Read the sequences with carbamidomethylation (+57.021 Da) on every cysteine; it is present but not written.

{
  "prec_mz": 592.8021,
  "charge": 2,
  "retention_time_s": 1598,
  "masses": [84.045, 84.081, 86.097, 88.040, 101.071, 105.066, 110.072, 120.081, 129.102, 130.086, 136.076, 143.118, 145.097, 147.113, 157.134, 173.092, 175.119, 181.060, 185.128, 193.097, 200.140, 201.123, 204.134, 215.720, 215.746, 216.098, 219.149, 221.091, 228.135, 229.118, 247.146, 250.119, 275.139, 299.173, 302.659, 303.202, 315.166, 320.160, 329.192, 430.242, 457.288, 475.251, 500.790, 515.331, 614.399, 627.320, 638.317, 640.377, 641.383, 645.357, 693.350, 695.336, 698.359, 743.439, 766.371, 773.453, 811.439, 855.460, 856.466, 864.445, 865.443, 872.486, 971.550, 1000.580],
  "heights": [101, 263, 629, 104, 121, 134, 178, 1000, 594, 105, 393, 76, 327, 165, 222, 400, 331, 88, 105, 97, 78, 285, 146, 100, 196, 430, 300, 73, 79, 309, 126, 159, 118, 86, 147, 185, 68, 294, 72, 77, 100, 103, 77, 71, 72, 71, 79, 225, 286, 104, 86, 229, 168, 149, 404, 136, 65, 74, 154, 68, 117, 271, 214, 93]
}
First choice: TAFVAGYGDVGK
Reliability: almost certain
Modified residues: none
Theoretical neutral mass: 1183.5873 Da
Matched intensity: 41%
Bond coverage: 9 of 11
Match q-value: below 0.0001
Protein match: Adenosylhomocysteinase (EmuJ_000076900, A0A087VXV3)
Fragment ions:
| m/z | ion |
|---|---|
| 147.113 | y1 +K |
| 204.134 | y2 +G |
| 303.202 | y3 +V |
| 475.251 | y5 +GD |
| 638.317 | y6 +Y |
| 695.336 | y7 +G |
| 766.371 | y8 +A |
| 865.443 | y9 +V |
| 173.092 | b2 +TA |
| 320.160 | b3 +F |
| 129.102 | y1-H2O |
| 130.086 | y1-NH3 |
| 145.097 | a2 |
| 228.135 | int VAG |
| 84.081 | K-NH3 immonium |
| 88.040 | D immonium |
| 120.081 | F immonium |
| 136.076 | Y immonium |

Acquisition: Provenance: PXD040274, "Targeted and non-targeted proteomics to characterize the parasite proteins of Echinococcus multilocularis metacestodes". The sample derives from Echinococcus multilocularis. Conditions of this sample: material: metacestode vesicle tissue; method: nanoLC C18, Q Exactive, data-dependent label-free. Cleaved with trypsin. Fragmentation used: HCD.